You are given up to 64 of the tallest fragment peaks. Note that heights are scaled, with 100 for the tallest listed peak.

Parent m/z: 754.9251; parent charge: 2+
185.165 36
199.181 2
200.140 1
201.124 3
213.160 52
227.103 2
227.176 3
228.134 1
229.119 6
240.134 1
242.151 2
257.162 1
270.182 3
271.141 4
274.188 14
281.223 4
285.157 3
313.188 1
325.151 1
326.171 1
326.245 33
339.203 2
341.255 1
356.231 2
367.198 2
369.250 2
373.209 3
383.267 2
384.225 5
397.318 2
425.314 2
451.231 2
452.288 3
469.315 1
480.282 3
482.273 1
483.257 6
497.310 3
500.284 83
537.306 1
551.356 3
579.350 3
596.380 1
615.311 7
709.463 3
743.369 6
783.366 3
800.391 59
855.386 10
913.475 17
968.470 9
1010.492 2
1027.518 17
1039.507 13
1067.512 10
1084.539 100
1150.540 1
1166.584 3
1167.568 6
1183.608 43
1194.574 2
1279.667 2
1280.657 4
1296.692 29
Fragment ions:
* 1084.539 = y10+
* 1183.608 = y11+ +V
* 1296.692 = y12+ +L
* 213.160 = b2+ +IV
* 326.245 = b3+ +L
* 425.314 = b4+ +V
* 1067.512 = y10-NH3+
* 1166.584 = y11-NH3+
* 1279.667 = y12-NH3+
* 185.165 = a2+
* 397.318 = a4+
Leading candidate: IVLVHLGKDGSQDK
Certainty: about even, 60%
Competing matches: -

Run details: Organism(s): Saccharomyces cerevisiae. The peptides result from digestion with trypsin. For these measurements the instrument was Orbitrap Fusion Lumos. The peak lists were processed by MaxQuant, which moves fragments of known charge to their 1+ m/z.